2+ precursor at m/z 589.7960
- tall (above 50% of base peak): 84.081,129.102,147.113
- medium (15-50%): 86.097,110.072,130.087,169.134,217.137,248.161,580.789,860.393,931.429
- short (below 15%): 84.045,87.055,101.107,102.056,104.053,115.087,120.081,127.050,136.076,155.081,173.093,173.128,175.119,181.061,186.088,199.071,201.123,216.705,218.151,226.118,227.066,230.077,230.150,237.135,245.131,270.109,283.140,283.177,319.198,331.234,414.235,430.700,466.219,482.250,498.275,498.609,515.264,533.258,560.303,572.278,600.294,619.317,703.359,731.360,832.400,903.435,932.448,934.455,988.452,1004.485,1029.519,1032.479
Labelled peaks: 147.11 (y1 +K) | 248.16 (y2 +T) | 319.20 (y3 +A) | 934.46 (y8) | 533.26 (y9^2 +M) | 245.13 (b2 +LM) | 860.39 (b7) | 430.70 (b7^2) | 931.43 (b8 +A) | 466.22 (b8^2) | 1032.48 (b9 +T) | 129.10 (y1-H2O) | 130.09 (y1-NH3) | 230.15 (y2-H2O) | 217.14 (a2) | 832.40 (a7) | 903.44 (a8) | 1004.49 (a9) | 580.79 (p-H2O^2) | 155.08 (internal-AT-H2O) | 173.09 (internal-AT) | 84.05 (imm. E-H2O) | 84.08 (imm. K-NH3) | 86.10 (imm. L/I) | 87.06 (imm. N) | 101.11 (imm. K) | 102.06 (imm. E) | 104.05 (imm. M)
Sequence: LMSRNEEATK (0.99)
Modified residues: none
Molecular formula: C47H83N15O18S
Mass error: +1.1 ppm
Share of listed intensity explained: 69%
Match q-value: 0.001
Termini: one end was not made by the enzyme
Residues the ladder does not order: S3-E7

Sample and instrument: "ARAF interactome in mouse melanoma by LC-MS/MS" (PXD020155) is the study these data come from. Biological source: Mus musculus. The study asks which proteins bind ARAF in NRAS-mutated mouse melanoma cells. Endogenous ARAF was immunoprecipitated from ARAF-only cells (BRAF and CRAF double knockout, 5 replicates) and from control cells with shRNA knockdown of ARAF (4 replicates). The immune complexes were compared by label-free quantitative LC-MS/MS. The sample: strain: NRAS-mutated mouse melanoma cells; material: cultured melanoma cells; medium: HAM F-12 with 10% fetal bovine serum; extract: anti-ARAF immunoprecipitation, on-bead tryptic digest. Digestion was done with trypsin. The peptide ions were fragmented by HCD; the mass spectrometer was Q Exactive HF-X.